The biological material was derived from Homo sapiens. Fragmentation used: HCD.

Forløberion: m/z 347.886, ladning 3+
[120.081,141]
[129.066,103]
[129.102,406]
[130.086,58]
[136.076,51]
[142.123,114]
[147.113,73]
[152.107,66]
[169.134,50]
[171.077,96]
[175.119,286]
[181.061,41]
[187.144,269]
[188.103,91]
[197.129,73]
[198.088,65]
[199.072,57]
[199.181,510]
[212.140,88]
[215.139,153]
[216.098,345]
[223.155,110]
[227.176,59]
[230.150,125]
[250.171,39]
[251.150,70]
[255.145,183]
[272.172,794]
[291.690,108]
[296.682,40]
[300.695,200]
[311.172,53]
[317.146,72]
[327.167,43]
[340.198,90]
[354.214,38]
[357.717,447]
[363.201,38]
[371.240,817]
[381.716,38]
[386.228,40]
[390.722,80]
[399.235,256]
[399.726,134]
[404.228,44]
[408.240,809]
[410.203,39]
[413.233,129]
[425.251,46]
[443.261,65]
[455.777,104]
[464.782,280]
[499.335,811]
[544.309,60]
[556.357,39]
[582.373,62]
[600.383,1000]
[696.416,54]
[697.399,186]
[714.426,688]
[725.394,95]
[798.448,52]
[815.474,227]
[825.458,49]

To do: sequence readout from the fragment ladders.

Precursor m/z 347.886, charge 3+, neutral mass 1040.636 Da.

y series read C-terminus first; origin at water plus a proton (19.018):
y1 175.119: +156.101 = R
y2 272.172: +97.053 = P
y3 371.240: +99.068 = V
y4 499.335: +128.095 = K
y5 600.383: +101.048 = T
y6 714.426: +114.043 = N
y7 815.474: +101.048 = T
Interval from the last y ion to the full peptide (MH+): 226.17 = a mass that would fit L/I + L/I

That gives <226.17>TNTKVPR; these steps do not settle the rest.

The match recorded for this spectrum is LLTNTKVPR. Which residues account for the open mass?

226.17 Da is LL, whose residues add up to 226.168.
The whole peptide comes to 1040.634 Da, against 1040.636 measured.

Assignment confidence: 0.99
Fragment matches:
mz,ion
175.119,y1 +R
272.172,y2 +P
371.240,y3 +V
499.335,y4 +K
250.171,y4++
600.383,y5 +T
300.695,y5++
714.426,y6 +N
357.717,y6++
815.474,y7 +T
408.240,y7++
464.782,y8++ +L
227.176,b2 +LL
255.145,y2-NH3
354.214,y3-NH3
582.373,y5-H2O
291.690,y5-H2O++
696.416,y6-H2O
697.399,y6-NH3
798.448,y7-NH3
399.235,y7-H2O++
399.726,y7-NH3++
455.777,y8-H2O++
199.181,a2
169.134,VP-CO internal
187.144,LT-CO internal
188.103,TN-CO internal
197.129,VP internal
198.088,TN-H2O internal
212.140,TK-H2O internal
215.139,LT internal
216.098,TN internal
230.150,TK internal
317.146,TNT internal
443.261,NTKV internal